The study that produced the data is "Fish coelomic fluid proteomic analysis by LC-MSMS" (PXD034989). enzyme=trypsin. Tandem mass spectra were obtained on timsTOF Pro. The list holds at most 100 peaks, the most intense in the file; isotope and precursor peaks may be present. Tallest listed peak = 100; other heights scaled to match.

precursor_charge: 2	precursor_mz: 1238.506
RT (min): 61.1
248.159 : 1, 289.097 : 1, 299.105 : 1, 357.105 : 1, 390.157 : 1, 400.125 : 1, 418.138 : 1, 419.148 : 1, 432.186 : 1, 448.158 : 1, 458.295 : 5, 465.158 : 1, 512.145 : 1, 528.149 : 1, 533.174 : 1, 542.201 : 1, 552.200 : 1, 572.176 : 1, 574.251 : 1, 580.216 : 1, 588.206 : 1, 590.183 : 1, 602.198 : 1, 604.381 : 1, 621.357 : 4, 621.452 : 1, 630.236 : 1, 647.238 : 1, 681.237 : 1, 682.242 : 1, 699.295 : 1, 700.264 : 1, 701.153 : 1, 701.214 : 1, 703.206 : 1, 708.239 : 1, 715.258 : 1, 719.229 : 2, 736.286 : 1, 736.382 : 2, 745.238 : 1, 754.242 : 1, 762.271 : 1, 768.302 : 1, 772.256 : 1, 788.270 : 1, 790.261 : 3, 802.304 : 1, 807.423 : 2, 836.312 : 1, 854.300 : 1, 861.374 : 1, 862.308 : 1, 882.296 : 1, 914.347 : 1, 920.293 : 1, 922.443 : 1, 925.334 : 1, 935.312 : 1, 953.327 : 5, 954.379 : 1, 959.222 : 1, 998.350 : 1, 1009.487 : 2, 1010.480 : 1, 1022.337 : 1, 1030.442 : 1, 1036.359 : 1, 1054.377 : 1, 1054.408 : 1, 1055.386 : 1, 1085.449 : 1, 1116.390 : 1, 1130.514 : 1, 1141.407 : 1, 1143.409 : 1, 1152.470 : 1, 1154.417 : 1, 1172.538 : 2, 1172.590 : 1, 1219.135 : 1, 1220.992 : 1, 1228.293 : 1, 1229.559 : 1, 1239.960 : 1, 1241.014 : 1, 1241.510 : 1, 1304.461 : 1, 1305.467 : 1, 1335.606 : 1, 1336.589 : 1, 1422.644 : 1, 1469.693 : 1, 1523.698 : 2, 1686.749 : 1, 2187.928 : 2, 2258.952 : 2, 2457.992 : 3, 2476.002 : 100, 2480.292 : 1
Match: GC[+57.0215]AEGDEAYTSYYSDADYPITK (0.99)
Mods: carbamidomethylation on C2
Chemical formula: C107H150N24O42S
Calculated mass: 2475.0060 Da
Cleavages seen: 17 of 21
Order not shown by the fragments: G1-C2, G5-D6, P19-I20, T21-K22
Peak labels: 248.159 y2+, 289.097 b3+, 400.125 b4-H2O+, 418.138 b4+, 458.295 y4+, 465.158 int(DADY), 572.176 b6-H2O+, 590.183 b6+, 621.357 y5+, 701.214 b7-H2O+, 719.229 b7+, 736.382 y6+, 762.271 a8+, 772.256 b8-H2O+, 790.261 b8+, 807.423 y7+, 922.443 y8+, 925.334 a9+, 935.312 b9-H2O+, 953.327 b9+, 1009.487 y9+, 1036.359 b10-H2O+, 1054.377 b10+, 1055.386 b10+ M+1, 1085.449 y19-H2O++, 1141.407 b11+, 1172.538 y10+, 1304.461 b12+, 1335.606 y11+, 1422.644 y12+, 1523.698 y13+, 1686.749 y14+, 2187.928 y19+, 2258.952 y20+, 2476.002 prec+